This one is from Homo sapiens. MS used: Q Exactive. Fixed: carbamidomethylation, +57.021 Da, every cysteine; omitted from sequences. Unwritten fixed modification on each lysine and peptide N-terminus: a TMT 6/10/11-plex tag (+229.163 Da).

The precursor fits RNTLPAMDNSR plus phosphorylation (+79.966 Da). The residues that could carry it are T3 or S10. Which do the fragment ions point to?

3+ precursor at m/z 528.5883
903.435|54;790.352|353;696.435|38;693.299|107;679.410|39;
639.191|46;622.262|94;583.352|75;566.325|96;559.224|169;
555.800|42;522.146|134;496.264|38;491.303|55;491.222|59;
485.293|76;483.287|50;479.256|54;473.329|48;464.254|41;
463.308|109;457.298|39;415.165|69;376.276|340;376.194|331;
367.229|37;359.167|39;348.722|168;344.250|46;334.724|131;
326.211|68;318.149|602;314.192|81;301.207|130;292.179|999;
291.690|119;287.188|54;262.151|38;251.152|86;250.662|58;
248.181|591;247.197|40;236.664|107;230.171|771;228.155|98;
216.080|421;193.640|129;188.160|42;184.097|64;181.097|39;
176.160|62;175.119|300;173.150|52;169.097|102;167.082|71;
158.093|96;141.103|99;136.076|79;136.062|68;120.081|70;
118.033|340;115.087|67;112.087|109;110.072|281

Evidence: y3 at 376.194, y6 at 693.299 and y7 at 790.352. Fits T3. Does not fit S10. The modification is located at T3, i.e. RNT(ph)LPAMDNSR.

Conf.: 99%
Peak annotations: R-NH3 immonium at 112.087 | y1-NH3 at 158.093 | y1 at 175.119 | b1 2+ at 193.640 | intact tag at 230.171 | b2 2+ at 250.662 | y2 at 262.151 | b3-H3PO4 2+ at 292.179 | b4-H3PO4 2+ at 348.722 | y3-NH3 at 359.167 | y3 at 376.194 | internal PAMD at 415.165 | b2-NH3 at 483.287 | y4 at 491.222 | b8-H3PO4 2+ at 555.800 | b3-H3PO4 at 583.352 | y5 at 622.262 | y6 at 693.299 | b4-H3PO4 at 696.435 | y7 at 790.352 | y8 at 903.435